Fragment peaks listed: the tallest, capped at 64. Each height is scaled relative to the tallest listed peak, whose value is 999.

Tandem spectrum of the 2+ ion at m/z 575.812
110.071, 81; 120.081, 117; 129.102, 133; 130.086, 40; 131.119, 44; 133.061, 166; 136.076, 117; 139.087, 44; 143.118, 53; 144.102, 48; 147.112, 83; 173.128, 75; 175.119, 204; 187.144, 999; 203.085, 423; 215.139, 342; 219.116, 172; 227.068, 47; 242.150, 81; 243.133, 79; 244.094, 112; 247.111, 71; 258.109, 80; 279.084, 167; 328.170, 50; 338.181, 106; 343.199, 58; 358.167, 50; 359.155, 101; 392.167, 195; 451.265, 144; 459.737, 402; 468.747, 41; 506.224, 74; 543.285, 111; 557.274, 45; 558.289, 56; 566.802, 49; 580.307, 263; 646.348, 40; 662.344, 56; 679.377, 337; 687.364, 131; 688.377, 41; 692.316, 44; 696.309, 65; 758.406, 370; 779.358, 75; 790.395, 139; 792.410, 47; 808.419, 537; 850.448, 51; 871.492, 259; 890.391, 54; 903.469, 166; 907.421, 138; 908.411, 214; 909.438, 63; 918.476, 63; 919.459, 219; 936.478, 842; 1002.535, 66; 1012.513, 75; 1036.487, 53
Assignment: TLQEVELYR
ID confidence: high
PTMs: none | Molecular formula: C51H83N13O17 | Cleavages seen: 7 of 8 | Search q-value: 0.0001
Peak labels: [(175.119, "y1"), (338.181, "y2"), (451.265, "y3"), (580.307, "y4"), (679.377, "y5"), (808.419, "y6"), (936.478, "y7"), (468.747, "y7^2+"), (215.139, "b2"), (343.199, "b3"), (662.344, "y5-NH3"), (919.459, "y7-NH3"), (459.737, "y7-H2O^2+"), (187.144, "a2"), (566.802, "precursor-H2O^2+"), (242.150, "internal LQ"), (243.133, "internal EL"), (258.109, "internal QE"), (136.076, "imm Y")]

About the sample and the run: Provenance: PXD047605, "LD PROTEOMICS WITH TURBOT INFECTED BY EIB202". Sample species: Scophthalmus maximus. Sample details: material: liver lipid droplets; time: 48 hours post-injection; treatment: PBS injection (control). The enzyme used for digestion was trypsin. Acquisition: HCD on Q Exactive HF.